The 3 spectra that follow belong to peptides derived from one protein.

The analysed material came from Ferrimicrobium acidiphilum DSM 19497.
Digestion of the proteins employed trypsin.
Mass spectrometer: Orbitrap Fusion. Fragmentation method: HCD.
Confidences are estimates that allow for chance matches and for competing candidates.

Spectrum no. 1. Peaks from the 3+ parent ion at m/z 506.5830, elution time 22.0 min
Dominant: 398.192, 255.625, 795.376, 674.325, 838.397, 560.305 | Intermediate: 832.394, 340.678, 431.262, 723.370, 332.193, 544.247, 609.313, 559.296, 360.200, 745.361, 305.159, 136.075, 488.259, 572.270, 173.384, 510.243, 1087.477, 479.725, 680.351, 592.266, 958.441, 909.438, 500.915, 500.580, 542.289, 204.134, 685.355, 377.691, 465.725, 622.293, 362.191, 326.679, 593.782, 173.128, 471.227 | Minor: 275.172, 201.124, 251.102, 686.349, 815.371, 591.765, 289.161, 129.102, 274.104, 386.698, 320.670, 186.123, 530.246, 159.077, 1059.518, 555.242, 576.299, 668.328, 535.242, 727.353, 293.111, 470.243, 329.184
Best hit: HRTDVADYEVGAGK, probability 99%
Matched peaks:
- y2, 204.134
- y3, 275.172
- y4, 332.193
- y5, 431.262
- y6, 560.305
- y7, 723.370
- y7²⁺, 362.191
- y8, 838.397
- y9, 909.438
- b4, 510.243
- b4²⁺, 255.625
- b5, 609.313
- b5²⁺, 305.159
- b6, 680.351
- b6²⁺, 340.678
- b7, 795.376
- b7²⁺, 398.192
- b8, 958.441
- b8²⁺, 479.725
- b9, 1087.477
- b9²⁺, 544.247
- b10²⁺, 593.782
- b11²⁺, 622.293
- y1-H2O, 129.102
- y2-H2O, 186.123
- y6-H2O, 542.289
- b9-H2O²⁺, 535.242
- prec-H2O³⁺, 500.580
- immonium Y, 136.075
- prec-H2O³⁺ iso1, 500.915

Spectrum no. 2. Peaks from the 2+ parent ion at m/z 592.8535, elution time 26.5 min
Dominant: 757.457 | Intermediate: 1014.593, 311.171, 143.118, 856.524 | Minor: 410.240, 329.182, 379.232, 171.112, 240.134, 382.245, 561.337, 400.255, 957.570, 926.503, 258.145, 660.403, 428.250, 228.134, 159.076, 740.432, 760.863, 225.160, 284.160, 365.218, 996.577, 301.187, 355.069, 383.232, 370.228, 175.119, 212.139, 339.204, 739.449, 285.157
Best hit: AVGTVPVTTIAR, probability 99%
Matched peaks:
- y1, 175.119
- y5, 561.337
- y6, 660.403
- y7, 757.457
- y7²⁺, 379.232
- y8, 856.524
- y9, 957.570
- y10, 1014.593
- b2, 171.112
- b3, 228.134
- b4, 329.182
- b5, 428.250
- y7-H2O, 739.449
- y7-NH3, 740.432
- y7-H2O²⁺, 370.228
- y10-H2O, 996.577
- b4-H2O, 311.171
- b5-H2O, 410.240
- a2, 143.118
- a4, 301.187
- a5, 400.255
- int GT, 159.076
- int VGT-H2O, 240.134
- int VGT, 258.145

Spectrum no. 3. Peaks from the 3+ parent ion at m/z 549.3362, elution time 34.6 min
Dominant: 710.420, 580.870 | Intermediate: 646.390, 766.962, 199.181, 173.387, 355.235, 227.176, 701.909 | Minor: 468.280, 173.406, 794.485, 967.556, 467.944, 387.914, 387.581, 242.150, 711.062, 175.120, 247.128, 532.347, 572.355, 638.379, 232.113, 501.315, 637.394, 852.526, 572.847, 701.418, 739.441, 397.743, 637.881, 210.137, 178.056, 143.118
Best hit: ILQMPLRPPVVNIR, probability 99%
Matched peaks:
- y1, 175.120
- y4, 501.315
- y7, 794.485
- y9²⁺, 532.347
- y10²⁺, 580.870
- y11²⁺, 646.390
- y12²⁺, 710.420
- y13²⁺, 766.962
- b2, 227.176
- b3, 355.235
- y10-NH3²⁺, 572.355
- y11-NH3²⁺, 637.881
- y12-NH3²⁺, 701.909
- a2, 199.181
- int LQ, 242.150
- y11-NH3²⁺ iso1, 638.379

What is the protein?
FtsX-like permease family protein (FEAC_14960, A0A0D8FUV1).

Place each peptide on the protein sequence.
ILQMPLRPPVVNIR (249-262), HRTDVADYEVGAGK (550-563), AVGTVPVTTIAR (619-630).

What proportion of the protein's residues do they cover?
The peptides cover 40 of the 1043 residues, i.e. 4%.